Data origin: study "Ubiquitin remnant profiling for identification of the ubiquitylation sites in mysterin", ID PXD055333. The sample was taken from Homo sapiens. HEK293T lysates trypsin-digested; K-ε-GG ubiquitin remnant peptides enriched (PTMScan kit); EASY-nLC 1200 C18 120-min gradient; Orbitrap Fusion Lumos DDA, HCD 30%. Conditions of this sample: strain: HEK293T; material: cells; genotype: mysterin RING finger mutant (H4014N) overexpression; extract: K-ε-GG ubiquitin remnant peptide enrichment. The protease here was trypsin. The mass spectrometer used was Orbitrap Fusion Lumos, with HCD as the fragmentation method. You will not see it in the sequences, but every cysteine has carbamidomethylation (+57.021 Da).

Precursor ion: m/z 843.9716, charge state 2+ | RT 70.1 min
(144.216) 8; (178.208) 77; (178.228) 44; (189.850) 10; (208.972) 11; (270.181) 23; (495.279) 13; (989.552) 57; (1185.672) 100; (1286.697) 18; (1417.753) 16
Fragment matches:
m/z 989.552: y7
m/z 495.279: y7(2+)
m/z 1185.672: y9
m/z 1417.753: y11
m/z 270.181: b3
Interpretation: AVVMTPVPLFSK[+114.0429]QR [fairly high]
Modifications: a diglycine remnant of ubiquitin on K12; Molecular formula: C76H127N21O20S; Calculated monoisotopic mass: 1685.9287 Da; Error: -0.0 ppm; Bonds covered: 3 of 13; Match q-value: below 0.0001; Source protein: Cyclin-G-associated kinase (GAK, O14976); Location: 579-592; Residues whose order the peaks leave open: A1-V3, M4-T5, P6-V7, P8-R14